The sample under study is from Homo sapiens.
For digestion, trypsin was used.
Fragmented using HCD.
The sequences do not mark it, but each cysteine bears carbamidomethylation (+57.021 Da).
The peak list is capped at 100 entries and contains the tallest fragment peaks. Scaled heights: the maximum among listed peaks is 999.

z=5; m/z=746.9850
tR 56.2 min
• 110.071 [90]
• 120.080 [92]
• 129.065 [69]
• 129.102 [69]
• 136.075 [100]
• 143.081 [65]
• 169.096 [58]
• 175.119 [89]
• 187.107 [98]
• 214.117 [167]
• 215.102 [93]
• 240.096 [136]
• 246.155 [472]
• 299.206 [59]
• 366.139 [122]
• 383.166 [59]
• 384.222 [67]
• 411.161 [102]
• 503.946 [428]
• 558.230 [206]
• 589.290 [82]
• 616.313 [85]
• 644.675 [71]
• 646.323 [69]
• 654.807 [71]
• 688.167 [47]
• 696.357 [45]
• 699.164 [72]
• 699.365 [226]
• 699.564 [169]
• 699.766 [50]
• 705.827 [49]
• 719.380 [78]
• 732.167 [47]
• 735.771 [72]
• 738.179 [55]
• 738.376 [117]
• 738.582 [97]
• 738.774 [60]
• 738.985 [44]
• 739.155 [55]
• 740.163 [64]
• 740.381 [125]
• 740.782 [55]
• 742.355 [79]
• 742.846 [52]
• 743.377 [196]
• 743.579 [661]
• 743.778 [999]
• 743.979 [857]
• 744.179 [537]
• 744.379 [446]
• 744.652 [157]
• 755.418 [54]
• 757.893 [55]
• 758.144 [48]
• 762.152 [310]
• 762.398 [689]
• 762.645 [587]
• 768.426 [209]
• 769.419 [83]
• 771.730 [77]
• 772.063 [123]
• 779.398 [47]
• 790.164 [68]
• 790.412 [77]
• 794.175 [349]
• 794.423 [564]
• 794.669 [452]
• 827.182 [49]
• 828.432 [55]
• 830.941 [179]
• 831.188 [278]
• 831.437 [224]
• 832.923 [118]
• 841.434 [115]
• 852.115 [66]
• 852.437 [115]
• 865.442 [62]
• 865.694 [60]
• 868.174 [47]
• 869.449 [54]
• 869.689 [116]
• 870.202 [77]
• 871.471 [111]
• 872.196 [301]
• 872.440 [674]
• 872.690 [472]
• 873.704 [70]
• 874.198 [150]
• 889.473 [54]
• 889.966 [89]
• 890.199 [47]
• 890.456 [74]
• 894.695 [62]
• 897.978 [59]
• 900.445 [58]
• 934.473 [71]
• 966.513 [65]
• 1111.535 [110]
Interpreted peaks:
H immonium	110.071
F immonium	120.080
Y immonium	136.075
y1	175.119
b2	240.096
y2	246.155
a4	383.166
b4	411.161
y12+++	503.946
b5	558.230
b10++	589.290
y16+++	644.675
b17+++	646.323
y30^5	699.164
y30^5 iso1	699.365
y30^5 iso2	699.564
y30^5 iso3	699.766
p-H2O^5	743.377
p-NH3^5	743.579
p-NH3^5 iso1	743.778
p-NH3^5 iso2	743.979
p-NH3^5 iso3	744.179
y12++	755.418
y19+++	771.730
y19+++ iso1	772.063
y6	779.398
y21+++	828.432
y14-NH3++	832.923
y14++	841.434
y22+++	852.115
y15-NH3++	889.473
y15++	897.978
b16++	900.445
y16++	966.513
b20++	1111.535
Ranking: {"[Gln->pyro-Glu]-QQGNFKATYRAGIAFYHLGDYARALRYLQEAR": "90%"}
Elemental formula: C170H252N50O46
Monoisotopic mass: 3729.8917 Da
Precursor mass error: -0.8 ppm
Protein: Tetratricopeptide repeat protein 9B (TTC9B, Q8N6N2)
Residues: 167-198